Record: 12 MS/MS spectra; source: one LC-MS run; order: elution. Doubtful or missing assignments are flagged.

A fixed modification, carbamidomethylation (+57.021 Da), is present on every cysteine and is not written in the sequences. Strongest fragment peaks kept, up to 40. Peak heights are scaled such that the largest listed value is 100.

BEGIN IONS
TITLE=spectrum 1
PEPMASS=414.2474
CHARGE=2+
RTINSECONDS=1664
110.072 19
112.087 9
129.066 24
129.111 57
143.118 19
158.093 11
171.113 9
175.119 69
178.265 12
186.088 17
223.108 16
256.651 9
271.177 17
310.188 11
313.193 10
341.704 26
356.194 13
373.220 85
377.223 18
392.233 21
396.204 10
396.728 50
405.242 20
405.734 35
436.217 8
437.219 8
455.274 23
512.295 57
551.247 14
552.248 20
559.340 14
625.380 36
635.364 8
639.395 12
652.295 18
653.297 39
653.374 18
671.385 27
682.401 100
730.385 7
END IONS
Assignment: GAGLRPTR, 95%
Formula: C34H62N14O10
Share of listed intensity explained: 62%
Bonds covered: 4 of 7
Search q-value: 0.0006
Protein match: Ferric uptake regulation protein (irr, Q2KE05)
Position in protein: 15-22
Fragment matches:
m/z 175.119: y1+ +R
m/z 373.220: y3+ +PT
m/z 129.066: b2+ +GA
m/z 186.088: b3+ +G
m/z 455.274: b5+ +LR
m/z 653.374: b7+ +PT
m/z 356.194: y3-NH3+
m/z 512.295: y4-NH3+
m/z 256.651: y4-NH3++
m/z 625.380: y5-NH3+
m/z 313.193: y5-NH3++
m/z 682.401: y6-NH3+
m/z 341.704: y6-NH3++
m/z 377.223: y7-NH3++
m/z 635.364: b7-H2O+
m/z 158.093: a3+
m/z 405.242: p-H2O++
m/z 405.734: p-NH3++
m/z 143.118: int. GL-CO
m/z 171.113: int. GL
m/z 112.087: imm. R-NH3

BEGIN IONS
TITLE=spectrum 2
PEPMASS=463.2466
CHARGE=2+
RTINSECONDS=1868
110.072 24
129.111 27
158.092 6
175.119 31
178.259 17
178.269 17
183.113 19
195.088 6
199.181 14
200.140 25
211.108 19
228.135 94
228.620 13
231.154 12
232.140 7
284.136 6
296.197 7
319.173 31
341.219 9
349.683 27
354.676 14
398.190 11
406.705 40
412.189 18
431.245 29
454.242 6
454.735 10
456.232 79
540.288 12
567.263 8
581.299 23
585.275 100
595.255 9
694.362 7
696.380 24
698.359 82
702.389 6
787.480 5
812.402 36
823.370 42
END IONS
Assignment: LNIEHSGR, 99%
Formula: C38H64N14O13
Share of listed intensity explained: 68%
Bonds covered: 7 of 7
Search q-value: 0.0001
Protein match: Probable transcriptional regulator protein, TetR family (RHE_CH00799, Q2KC26)
Position in protein: 135-142
Fragment matches:
m/z 175.119: y1+ +R
m/z 232.140: y2+ +G
m/z 319.173: y3+ +S
m/z 456.232: y4+ +H
m/z 228.620: y4++
m/z 585.275: y5+ +E
m/z 698.359: y6+ +I
m/z 349.683: y6++
m/z 812.402: y7+ +N
m/z 406.705: y7++
m/z 228.135: b2+ +LN
m/z 341.219: b3+ +I
m/z 158.092: y1-NH3+
m/z 567.263: y5-H2O+
m/z 284.136: y5-H2O++
m/z 398.190: y7-NH3++
m/z 211.108: b2-NH3+
m/z 200.140: a2+
m/z 454.242: p-H2O++
m/z 454.735: p-NH3++
m/z 110.072: imm. H

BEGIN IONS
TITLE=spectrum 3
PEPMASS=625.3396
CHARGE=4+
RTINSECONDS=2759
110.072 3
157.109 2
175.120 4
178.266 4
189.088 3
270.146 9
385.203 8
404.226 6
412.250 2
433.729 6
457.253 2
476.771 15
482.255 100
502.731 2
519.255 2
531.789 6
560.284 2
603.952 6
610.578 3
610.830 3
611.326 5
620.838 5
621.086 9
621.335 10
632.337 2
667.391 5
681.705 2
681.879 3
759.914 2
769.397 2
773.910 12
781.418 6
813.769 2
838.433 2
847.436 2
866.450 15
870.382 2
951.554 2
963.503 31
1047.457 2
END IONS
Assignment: RPAAQAQQERPIAEERPLPGQR, 90%
Formula: C105H176N38O33
Share of listed intensity explained: 27%
Bonds covered: 7 of 21
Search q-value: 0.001
Protein match: Type-4 uracil-DNA glycosylase (RHE_CH01302, Q2KAM9)
Position in protein: 47-68
Fragment matches:
m/z 175.120: y1+ +R
m/z 457.253: y4+ +PGQ
m/z 667.391: y6+ +PL
m/z 412.250: y7++ +R
m/z 476.771: y8++ +E
m/z 681.879: y12++
m/z 781.418: y21+++
m/z 773.910: b14++
m/z 838.433: b15++ +E
m/z 611.326: b16+++ +R
m/z 157.109: y1-H2O+
m/z 560.284: b10-NH3++
m/z 620.838: p-H2O++++
m/z 621.086: p-NH3++++
m/z 621.335: p-NH3++++ 13C
Probably co-isolated: TSVPPHIDAGTR, 2+, precursor 625.83. Ions: b2+ 189.088, y4+ 404.226, y5+ 519.255, y6+ 632.337, y7+ 769.397, b8+ 847.436, y8+ 866.450, y9+ 963.503

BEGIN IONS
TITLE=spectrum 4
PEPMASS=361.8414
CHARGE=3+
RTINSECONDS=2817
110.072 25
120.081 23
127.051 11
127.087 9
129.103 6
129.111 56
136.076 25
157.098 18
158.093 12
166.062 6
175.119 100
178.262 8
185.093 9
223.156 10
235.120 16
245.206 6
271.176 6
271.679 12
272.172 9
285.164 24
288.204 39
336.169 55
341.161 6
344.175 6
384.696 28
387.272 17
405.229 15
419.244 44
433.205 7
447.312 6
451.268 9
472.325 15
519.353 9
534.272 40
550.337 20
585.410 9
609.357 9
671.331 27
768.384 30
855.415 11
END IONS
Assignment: MPSPHEVMR, 99%
Formula: C45H74N14O13S2
Share of listed intensity explained: 49%
Bonds covered: 6 of 8
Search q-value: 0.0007
Protein match: Nod transcriptional regulator protein, LysR family (RHE_PD00275, Q8KLF8)
Position in protein: 303-311
Fragment matches:
m/z 175.119: y1+ +R
m/z 405.229: y3+ +VM
m/z 534.272: y4+ +E
m/z 671.331: y5+ +H
m/z 336.169: y5++
m/z 768.384: y6+ +P
m/z 384.696: y6++
m/z 855.415: y7+ +S
m/z 158.093: y1-NH3+
m/z 157.098: int. PS-CO
m/z 185.093: int. PS
m/z 235.120: int. PH
m/z 110.072: imm. H

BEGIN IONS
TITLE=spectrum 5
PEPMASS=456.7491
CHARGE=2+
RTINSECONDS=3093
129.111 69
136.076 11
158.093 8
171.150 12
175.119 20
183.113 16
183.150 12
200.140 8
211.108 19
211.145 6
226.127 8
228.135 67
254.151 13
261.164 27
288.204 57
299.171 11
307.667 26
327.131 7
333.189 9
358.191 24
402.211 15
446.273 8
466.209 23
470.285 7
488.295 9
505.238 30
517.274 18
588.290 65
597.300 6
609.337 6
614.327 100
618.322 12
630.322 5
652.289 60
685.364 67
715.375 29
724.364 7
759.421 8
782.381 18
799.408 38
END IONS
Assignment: LNAPNDLR, 99%
Formula: C38H65N13O13
Share of listed intensity explained: 49%
Bonds covered: 6 of 7
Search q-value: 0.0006
Protein match: Probable adenosylmethionine--8-amino-7-oxononanoate aminotransferaseprotein (RHE_CH03090, Q2K5N0)
Position in protein: 5-12
Fragment matches:
m/z 175.119: y1+ +R
m/z 288.204: y2+ +L
m/z 517.274: y4+ +ND
m/z 614.327: y5+ +P
m/z 307.667: y5++
m/z 685.364: y6+ +A
m/z 799.408: y7+ +N
m/z 228.135: b2+ +LN
m/z 299.171: b3+ +A
m/z 158.093: y1-NH3+
m/z 597.300: y5-NH3+
m/z 782.381: y7-NH3+
m/z 211.108: b2-NH3+
m/z 200.140: a2+
m/z 327.131: int. PND

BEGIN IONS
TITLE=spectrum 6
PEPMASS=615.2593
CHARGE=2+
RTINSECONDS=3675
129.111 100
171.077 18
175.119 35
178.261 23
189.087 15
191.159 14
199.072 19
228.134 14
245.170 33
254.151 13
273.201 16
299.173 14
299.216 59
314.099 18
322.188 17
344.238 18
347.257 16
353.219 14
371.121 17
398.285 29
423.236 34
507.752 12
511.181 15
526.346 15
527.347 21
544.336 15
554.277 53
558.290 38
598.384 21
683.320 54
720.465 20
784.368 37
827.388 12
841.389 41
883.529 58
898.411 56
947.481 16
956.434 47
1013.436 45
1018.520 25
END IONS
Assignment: ESDGGTEMTFR, 99%
Formula: C49H76N14O21S
Share of listed intensity explained: 39%
Bonds covered: 9 of 10
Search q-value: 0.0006
Protein match: Hypothetical conserved protein (RHE_CH01075, Q2KBA3)
Position in protein: 113-123
Fragment matches:
m/z 175.119: y1+ +R
m/z 322.188: y2+ +F
m/z 423.236: y3+ +T
m/z 554.277: y4+ +M
m/z 683.320: y5+ +E
m/z 784.368: y6+ +T
m/z 841.389: y7+ +G
m/z 898.411: y8+ +G
m/z 1013.436: y9+ +D
m/z 199.072: b2-H2O+
m/z 314.099: b3-H2O+
m/z 371.121: b4-H2O+
m/z 189.087: a2+

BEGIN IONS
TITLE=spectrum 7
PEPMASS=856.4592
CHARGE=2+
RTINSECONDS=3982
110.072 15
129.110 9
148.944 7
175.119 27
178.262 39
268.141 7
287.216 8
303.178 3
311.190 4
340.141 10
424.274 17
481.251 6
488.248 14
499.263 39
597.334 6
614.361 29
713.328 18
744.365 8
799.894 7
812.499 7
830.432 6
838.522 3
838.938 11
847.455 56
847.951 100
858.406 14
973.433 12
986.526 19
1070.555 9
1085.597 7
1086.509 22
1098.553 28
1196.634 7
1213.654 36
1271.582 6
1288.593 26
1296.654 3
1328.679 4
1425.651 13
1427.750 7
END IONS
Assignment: QRVDQVGVSEPTIQR, 99%
Formula: C71H122N24O25
Share of listed intensity explained: 60%
Bonds covered: 10 of 14
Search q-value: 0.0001
Protein match: Multifunctional fusion protein (secD1, Q2KCI9)
Position in protein: 168-182
Fragment matches:
m/z 175.119: y1+ +R
m/z 303.178: y2+ +Q
m/z 614.361: y5+ +PTI
m/z 830.432: y7+ +SE
m/z 986.526: y9+ +GV
m/z 1085.597: y10+ +V
m/z 1213.654: y11+ +Q
m/z 1328.679: y12+ +D
m/z 1427.750: y13+ +V
m/z 499.263: b4+
m/z 1098.553: b10+
m/z 1296.654: b12+ +PT
m/z 597.334: y5-NH3+
m/z 1196.634: y11-NH3+
m/z 268.141: b2-NH3+
m/z 481.251: b4-H2O+
m/z 1070.555: a10+
m/z 847.455: p-H2O++
m/z 847.951: p-NH3++

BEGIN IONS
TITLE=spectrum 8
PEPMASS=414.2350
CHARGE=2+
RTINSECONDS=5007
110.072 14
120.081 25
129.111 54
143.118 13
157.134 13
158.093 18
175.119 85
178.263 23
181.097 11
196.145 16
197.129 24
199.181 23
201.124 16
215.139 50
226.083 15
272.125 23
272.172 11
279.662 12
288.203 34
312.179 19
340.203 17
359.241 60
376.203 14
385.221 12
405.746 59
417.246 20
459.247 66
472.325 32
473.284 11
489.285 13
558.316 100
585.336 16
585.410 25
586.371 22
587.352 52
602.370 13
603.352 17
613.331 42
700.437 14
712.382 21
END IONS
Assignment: DLRVEPV, 65% or something unlisted, 35%
Fragment matches:
m/z 215.139: y2+ +PV
m/z 385.221: b3+ +DLR
m/z 613.331: b5+ +VE
m/z 197.129: y2-H2O+
m/z 201.124: a2+
m/z 585.336: a5+
Probably co-isolated: QDLIAIR, 2+, precursor 414.75. Ions: y1+ 175.119, y2+ 288.203, y3+ 359.241, y4+ 472.325, y5+ 585.410, y6+ 700.437

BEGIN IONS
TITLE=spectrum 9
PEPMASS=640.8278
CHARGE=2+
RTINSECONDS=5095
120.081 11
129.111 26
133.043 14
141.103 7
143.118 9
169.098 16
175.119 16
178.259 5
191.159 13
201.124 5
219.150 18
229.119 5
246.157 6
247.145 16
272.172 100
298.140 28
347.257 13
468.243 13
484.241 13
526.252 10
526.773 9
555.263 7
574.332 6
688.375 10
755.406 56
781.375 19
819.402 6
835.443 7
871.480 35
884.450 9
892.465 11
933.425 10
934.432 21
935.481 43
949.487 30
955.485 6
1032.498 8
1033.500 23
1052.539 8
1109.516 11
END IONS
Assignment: LDPAEPASIDPR, 99%
Formula: C55H89N15O20
Share of listed intensity explained: 42%
Bonds covered: 7 of 11
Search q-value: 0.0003
Protein match: Hypothetical conserved protein (RHE_CH02791, Q2K6H6)
Position in protein: 604-615
Fragment matches:
m/z 175.119: y1+ +R
m/z 272.172: y2+ +P
m/z 755.406: y7+
m/z 884.450: y8+ +E
m/z 955.485: y9+ +A
m/z 1052.539: y10+ +P
m/z 526.773: y10++
m/z 229.119: b2+ +LD
m/z 526.252: b5+ +PAE
m/z 781.375: b8+ +PAS
m/z 201.124: a2+
m/z 298.140: int. PAE
m/z 484.241: int. PASID

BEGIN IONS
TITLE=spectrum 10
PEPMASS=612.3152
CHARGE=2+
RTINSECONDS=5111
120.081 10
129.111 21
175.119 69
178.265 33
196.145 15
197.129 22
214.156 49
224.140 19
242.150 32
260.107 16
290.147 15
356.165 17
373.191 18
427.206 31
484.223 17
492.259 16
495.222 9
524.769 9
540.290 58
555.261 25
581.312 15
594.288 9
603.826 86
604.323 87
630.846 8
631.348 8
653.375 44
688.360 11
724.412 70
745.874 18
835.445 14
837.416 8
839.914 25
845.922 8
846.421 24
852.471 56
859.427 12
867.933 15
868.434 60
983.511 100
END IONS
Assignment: [Gln->pyro-Glu]-QLM[Oxidation]QAILHDR, 99%
Formula: C52H86N16O16S
Share of listed intensity explained: 32%
Bonds covered: 7 of 9
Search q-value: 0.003
Protein match: Probable glutathione-independent formaldehyde dehydrogenase protein (RHE_PC00119, Q2K1G4)
Position in protein: 343-352
Fragment matches:
m/z 175.119: y1+ +R
m/z 290.147: y2+ +D
m/z 427.206: y3+ +H
m/z 540.290: y4+ +L
m/z 653.375: y5+ +I
m/z 724.412: y6+ +A
m/z 852.471: y7+ +Q
m/z 835.445: y7-NH3+
m/z 197.129: a2+

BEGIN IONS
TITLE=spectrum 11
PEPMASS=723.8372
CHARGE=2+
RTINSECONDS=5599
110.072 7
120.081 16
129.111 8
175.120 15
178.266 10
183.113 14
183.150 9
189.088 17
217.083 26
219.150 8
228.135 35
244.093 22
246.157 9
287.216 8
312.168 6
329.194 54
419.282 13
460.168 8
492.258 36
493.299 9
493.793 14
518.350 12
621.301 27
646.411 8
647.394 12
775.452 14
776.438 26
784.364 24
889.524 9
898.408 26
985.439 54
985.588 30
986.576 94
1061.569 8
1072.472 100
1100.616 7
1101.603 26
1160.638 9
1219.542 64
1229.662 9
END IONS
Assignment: GAVFSSNYEYPGR, 99%
Formula: C65H91N17O21
Share of listed intensity explained: 51%
Bonds covered: 9 of 12
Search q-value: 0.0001
Protein match: Anthranilate synthase (trpE, Q2K5P4)
Position in protein: 46-58
Fragment matches:
m/z 175.120: y1+ +R
m/z 329.194: y3+ +PG
m/z 492.258: y4+ +Y
m/z 621.301: y5+ +E
m/z 784.364: y6+ +Y
m/z 898.408: y7+ +N
m/z 985.439: y8+ +S
m/z 1072.472: y9+ +S
m/z 1219.542: y10+ +F
m/z 228.135: b3+ +GAV
m/z 312.168: y3-NH3+
m/z 120.081: imm. F

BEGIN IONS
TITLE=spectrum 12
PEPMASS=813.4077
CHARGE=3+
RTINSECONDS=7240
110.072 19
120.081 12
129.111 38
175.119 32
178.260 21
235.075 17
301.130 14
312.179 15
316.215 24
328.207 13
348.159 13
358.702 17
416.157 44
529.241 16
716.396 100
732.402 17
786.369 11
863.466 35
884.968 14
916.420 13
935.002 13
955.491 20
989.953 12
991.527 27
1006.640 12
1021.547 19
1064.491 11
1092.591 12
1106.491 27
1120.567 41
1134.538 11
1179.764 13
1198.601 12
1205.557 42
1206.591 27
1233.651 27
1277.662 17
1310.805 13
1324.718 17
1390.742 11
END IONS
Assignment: DYHLGFQSSAVIEQFPAHVHR, 99%
Formula: C111H160N32O31
Share of listed intensity explained: 56%
Bonds covered: 10 of 20
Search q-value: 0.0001
Protein match: Hypothetical conserved protein (RHE_CH03702, Q2K3X9)
Position in protein: 187-207
Fragment matches:
m/z 175.119: y1+ +R
m/z 312.179: y2+ +H
m/z 716.396: y6+
m/z 358.702: y6++
m/z 863.466: y7+ +F
m/z 991.527: y8+ +Q
m/z 1120.567: y9+ +E
m/z 1233.651: y10+ +I
m/z 955.491: y17++
m/z 416.157: b3+ +DYH
m/z 529.241: b4+ +L
m/z 1106.491: b10+
m/z 1205.557: b11+ +V
m/z 301.130: int. YH
m/z 110.072: imm. H
m/z 120.081: imm. F

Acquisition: Sample source (organism): Rhizobium etli CFN 42. Sample details: strain: CFN42; material: free-living cells; setting: free-living culture; time: 6 h growth; medium: minimal medium with ammonium chloride and succinate. Digested with trypsin. MS2 spectra: HCD, acquired on LTQ.